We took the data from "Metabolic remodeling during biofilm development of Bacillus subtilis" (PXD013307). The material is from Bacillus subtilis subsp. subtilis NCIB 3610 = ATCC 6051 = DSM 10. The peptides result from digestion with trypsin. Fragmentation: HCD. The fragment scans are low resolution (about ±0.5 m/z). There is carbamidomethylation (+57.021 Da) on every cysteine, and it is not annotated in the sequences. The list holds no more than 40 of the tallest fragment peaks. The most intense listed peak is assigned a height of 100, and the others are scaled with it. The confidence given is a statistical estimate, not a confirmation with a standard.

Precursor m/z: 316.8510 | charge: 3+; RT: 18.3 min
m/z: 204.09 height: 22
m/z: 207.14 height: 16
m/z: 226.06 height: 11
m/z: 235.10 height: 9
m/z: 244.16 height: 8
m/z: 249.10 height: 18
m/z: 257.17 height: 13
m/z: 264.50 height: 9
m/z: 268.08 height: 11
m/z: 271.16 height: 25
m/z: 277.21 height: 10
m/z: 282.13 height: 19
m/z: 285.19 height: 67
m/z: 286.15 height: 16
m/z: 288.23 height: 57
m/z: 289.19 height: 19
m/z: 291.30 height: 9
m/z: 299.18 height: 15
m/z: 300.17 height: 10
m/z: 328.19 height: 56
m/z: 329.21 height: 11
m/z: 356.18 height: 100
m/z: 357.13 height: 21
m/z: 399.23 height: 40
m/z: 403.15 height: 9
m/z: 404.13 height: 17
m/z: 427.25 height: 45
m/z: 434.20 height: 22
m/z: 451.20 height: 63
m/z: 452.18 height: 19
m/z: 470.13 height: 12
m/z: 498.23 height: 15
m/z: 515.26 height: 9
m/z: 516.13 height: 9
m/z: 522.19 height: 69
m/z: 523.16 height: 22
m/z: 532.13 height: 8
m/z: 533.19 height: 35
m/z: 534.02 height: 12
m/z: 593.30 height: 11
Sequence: RQAAAYIR - confident, 98%
Elemental formula: C41H69N15O11
Monoisotopic mass: 947.5301 Da
Precursor mass error: +1.1 ppm
Explained intensity: 64%
Cleavages seen: 5 of 7
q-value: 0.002
Marked peaks:
a2 257.17
b2-NH3 268.08
y2-NH3 271.16
b2 285.19
y2 288.23
a3 328.19
b3 356.18
b3 13C 357.13
b4 427.25
y3-NH3 434.20
y3 451.20
y3 13C 452.18
b5 498.23
y4 522.19
y4 13C 523.16
y5 593.30